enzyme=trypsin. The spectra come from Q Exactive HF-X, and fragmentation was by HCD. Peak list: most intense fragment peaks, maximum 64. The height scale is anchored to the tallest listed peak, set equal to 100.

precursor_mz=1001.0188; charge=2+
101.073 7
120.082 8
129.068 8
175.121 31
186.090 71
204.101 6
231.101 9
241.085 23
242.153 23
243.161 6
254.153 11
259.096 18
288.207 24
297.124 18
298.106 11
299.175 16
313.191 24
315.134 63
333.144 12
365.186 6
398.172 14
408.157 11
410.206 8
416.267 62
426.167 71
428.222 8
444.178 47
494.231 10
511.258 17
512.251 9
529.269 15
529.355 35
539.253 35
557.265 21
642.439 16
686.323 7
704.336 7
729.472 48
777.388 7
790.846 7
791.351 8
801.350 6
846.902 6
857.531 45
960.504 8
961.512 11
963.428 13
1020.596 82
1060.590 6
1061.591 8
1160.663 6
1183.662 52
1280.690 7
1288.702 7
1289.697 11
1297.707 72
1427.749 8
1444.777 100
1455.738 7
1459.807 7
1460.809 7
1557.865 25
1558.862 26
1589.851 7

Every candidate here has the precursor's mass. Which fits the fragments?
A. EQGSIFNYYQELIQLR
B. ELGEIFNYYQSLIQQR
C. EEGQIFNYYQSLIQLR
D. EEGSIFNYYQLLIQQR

Choice C, EEGQIFNYYQSLIQLR.

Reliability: almost certain
Assigned peaks: Q immonium (101.073) | F immonium (120.082) | y_1 (175.121) | int(GQ) (186.090) | a_2 (231.101) | b_2-H2O (241.085) | int(QI) (242.153) | b_2 (259.096) | y_2 (288.207) | int(EGQ-H2O) (297.124) | b_3-H2O (298.106) | int(GQI) (299.175) | int(EGQ) (315.134) | y_3 (416.267) | b_4-H2O (426.167) | int(EGQI) (428.222) | b_4 (444.178) | a_5 (529.269) | y_4 (529.355) | b_5-H2O (539.253) | b_5 (557.265) | y_5 (642.439) | b_6-H2O (686.323) | b_6 (704.336) | y_6 (729.472) | b_7-NH3 (801.350) | y_7 (857.531) | b_8-H2O (963.428) | y_8 (1020.596) | y_9 (1183.662) | y_10-NH3 (1280.690) | y_10 (1297.707) | y_11-NH3 (1427.749) | y_11 (1444.777) | y_12 (1557.865) | y_12+i (1558.862)